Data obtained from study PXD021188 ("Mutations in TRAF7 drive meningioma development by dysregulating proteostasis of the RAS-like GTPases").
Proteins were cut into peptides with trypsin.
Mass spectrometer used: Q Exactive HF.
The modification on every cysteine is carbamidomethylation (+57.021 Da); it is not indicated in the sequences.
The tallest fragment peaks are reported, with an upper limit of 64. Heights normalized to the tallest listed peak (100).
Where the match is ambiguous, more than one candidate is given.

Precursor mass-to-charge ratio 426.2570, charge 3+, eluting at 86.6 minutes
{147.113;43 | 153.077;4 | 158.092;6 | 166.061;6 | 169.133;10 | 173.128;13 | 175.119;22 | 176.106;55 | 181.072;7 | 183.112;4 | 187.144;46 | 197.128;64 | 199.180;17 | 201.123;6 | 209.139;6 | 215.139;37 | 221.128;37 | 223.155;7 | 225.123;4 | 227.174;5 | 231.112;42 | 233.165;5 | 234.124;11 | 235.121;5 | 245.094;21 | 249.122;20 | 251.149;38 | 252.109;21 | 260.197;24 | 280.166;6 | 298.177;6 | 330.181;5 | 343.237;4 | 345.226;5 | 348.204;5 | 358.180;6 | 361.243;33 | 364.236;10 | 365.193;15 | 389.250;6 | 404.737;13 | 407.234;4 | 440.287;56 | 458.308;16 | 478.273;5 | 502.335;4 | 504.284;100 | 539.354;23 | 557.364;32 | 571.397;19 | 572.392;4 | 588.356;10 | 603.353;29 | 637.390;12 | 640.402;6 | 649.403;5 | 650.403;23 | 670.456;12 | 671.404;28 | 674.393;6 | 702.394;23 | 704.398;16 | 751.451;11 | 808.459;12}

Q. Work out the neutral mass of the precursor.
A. With 1.00728 as the proton mass, (m/z − 1.00728) × 3 = 1275.749 Da.

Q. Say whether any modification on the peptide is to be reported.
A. No, there is none to report.

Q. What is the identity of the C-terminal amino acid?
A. K (lysine).

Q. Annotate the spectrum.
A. y1 at 147.113 | y2 at 260.197 | y3 at 361.243 | y5 at 557.364 | y6 at 671.404 | y7 at 808.459 | y7²⁺ at 404.737 | y3-H2O at 343.237 | y5-H2O at 539.354 | b2-H2O at 225.123 | b5-H2O at 588.356 | b6-H2O at 702.394 | a2 at 215.139 | PVT-H2O internal at 280.166 | PVT internal at 298.177 | ILH internal at 364.236 | LHN internal at 365.193 | ILHN internal at 478.273

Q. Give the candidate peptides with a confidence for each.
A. ELILHNPVTLK
Confidence in the match: 99%

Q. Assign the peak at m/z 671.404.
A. What appears at m/z 671.404 is y6, namely the last 6 residues (NPVTLK), charge 1+.